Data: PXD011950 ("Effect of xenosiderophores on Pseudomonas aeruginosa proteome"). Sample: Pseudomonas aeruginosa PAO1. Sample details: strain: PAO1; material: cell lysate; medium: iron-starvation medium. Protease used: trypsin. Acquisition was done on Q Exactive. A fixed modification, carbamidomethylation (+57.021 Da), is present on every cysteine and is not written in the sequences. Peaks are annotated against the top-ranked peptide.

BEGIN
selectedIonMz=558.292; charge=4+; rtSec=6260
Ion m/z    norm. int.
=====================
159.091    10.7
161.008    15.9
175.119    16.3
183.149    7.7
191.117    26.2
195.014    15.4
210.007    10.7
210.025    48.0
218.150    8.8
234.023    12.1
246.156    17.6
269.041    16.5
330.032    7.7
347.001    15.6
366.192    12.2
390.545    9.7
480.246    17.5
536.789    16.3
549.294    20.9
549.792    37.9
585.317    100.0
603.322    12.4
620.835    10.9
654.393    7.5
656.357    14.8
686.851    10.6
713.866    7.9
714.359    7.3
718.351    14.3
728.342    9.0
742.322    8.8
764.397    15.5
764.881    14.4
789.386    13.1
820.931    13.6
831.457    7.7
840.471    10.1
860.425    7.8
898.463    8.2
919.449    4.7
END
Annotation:
* 175.119 = y1
* 246.156 = y2
* 366.192 = y6++
* 860.425 = y7
* 480.246 = y8++
* 536.789 = y9++
* 585.317 = y10++
* 390.545 = y10+++
* 620.835 = y11++
* 656.357 = y12++
* 713.866 = y13++
* 764.397 = y14++
* 820.931 = y15++
* 919.449 = b8
* 714.359 = y6-NH3
* 191.117 = a2
Best hit: AFNEKLTDAAPLVEAREEAR
Estimated confidence: secure, 99%
Lower-ranked matches: none
Modifications: none | Elemental formula: C96H156N28O33 | Theoretical neutral mass: 2229.1390 Da | Protein: Elongation factor Ts (tsf, O82851) | Location: 102-121 | Organism: Pseudomonas aeruginosa | Measured neutral mass: 2229.139 Da | Order taken from the database: A1-K5, A15-E18